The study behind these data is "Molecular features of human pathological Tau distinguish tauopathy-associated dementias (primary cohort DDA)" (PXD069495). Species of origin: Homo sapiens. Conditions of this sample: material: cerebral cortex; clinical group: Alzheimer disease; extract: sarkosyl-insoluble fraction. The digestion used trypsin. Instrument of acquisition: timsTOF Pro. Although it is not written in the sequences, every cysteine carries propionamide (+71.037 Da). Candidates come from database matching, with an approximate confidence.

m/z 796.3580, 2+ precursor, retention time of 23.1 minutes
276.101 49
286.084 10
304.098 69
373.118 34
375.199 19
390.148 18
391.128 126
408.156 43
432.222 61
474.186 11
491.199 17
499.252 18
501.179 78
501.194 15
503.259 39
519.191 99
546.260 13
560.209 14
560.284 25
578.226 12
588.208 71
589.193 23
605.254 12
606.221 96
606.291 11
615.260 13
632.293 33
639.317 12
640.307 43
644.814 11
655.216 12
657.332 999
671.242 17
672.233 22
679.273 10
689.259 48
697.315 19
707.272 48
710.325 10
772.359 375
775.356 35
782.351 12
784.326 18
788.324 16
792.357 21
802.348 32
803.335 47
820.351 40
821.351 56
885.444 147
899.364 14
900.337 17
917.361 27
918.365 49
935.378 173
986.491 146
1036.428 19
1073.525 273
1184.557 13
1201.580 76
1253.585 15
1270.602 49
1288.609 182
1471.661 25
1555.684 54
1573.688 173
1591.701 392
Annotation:
y3 +EAR 375.199
y4 +G 432.222
y5 +A 503.259
y6 +G 560.284
y7 +P 657.332
y8 +D 772.359
y9 +L 885.444
y10 +T 986.491
y11 +S 1073.525
y12 +Q 1201.580
y13 +S 1288.609
y13²⁺ 644.814
b2 +CE 304.098
b3 +S 391.128
b4 +Q 519.191
b5 +S 606.221
b6 +T 707.272
b7 +L 820.351
b8 +D 935.378
y7-H2O 639.317
y7-NH3 640.307
y12-NH3 1184.557
y13-H2O 1270.602
b2-H2O 286.084
b3-H2O 373.118
b4-H2O 501.179
b5-H2O 588.208
b5-NH3 589.193
b6-H2O 689.259
b7-H2O 802.348
b7-NH3 803.335
b8-H2O 917.361
b8-NH3 918.365
a2 276.101
a5 578.226
a6 679.273
a7 792.357
prec 1591.701
Candidate sequences:
#1 CESQSTLDPGAGEAR (prob. 99%)
Modified residues: only the fixed ones; Molecular formula: C62H102N20O27S; Calculated monoisotopic mass: 1590.6944 Da; Mass error: +4.4 ppm; Intensity explained: 84%; Backbone bonds with an ion: 11 of 14; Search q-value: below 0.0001; Source protein: Neuronal pentraxin-1 (NPTX1, Q15818); Location: 89-103; Precursor neutral mass: 1590.701 Da; Residues whose order the peaks leave open: C1-E2, E13-R15